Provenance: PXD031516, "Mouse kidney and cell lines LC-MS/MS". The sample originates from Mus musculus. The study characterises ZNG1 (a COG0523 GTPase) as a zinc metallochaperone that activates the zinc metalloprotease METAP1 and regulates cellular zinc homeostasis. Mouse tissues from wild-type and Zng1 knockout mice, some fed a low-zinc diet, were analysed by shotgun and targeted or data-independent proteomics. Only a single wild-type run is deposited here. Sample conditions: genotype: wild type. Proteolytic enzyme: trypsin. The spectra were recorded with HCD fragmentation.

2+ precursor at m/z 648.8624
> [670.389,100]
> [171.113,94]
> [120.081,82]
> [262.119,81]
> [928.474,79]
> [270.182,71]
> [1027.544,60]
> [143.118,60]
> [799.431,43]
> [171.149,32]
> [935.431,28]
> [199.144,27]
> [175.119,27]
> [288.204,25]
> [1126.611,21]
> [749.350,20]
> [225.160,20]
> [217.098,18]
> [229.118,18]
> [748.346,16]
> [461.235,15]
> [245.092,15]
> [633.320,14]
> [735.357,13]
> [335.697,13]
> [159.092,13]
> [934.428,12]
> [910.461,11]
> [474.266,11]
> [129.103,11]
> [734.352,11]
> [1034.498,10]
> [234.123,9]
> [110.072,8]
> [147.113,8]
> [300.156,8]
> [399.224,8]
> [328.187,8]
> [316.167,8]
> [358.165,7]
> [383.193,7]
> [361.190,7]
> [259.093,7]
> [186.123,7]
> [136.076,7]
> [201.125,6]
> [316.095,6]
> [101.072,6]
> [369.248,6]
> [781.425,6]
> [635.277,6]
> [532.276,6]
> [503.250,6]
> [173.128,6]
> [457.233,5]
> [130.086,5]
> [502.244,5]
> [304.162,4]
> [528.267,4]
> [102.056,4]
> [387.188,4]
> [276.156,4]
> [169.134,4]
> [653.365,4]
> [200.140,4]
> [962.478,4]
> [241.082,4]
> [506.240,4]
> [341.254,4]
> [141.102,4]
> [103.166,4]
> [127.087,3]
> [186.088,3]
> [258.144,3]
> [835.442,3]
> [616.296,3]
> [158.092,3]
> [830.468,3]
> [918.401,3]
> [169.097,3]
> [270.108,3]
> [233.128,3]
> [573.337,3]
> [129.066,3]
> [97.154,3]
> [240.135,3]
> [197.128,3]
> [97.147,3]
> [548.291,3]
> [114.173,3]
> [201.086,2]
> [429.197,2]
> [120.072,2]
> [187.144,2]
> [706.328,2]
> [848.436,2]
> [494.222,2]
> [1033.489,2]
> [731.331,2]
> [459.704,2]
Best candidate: AVVVEEPVGELR
Estimated probability: 99%
PTMs: none
Formula: C57H97N15O19
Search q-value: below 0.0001
Matched peaks:
y1 175.119
y2 288.204
y4 474.266
y5 573.337
y6 670.389
y6(2+) 335.697
y7 799.431
y8 928.474
y9 1027.544
y10 1126.611
b2 171.113
b3 270.182
b4 369.248
y1-NH3 158.092
y6-NH3 653.365
y7-H2O 781.425
y8-H2O 910.461
a2 143.118
a4 341.254
PV-CO internal 169.134
VV-CO internal 171.149
PV internal 197.128
VV internal 199.144
VE-CO internal 201.125
VE internal 229.118
EE-H2O internal 241.082
EE internal 259.093
GEL internal 300.156
VVE internal 328.187
EPVG internal 383.193
VGEL internal 399.224
VVEE internal 457.233
imm(E) 102.056
Apparently also in the isolation window: FNVWDTAGQEK, 2+, precursor 647.81. Ions: y1 147.113, b2 262.119, y2 276.156, b3 361.190, y4 461.235, y5 532.276, y6 633.320, y7 748.346, y8 934.428, y9 1033.489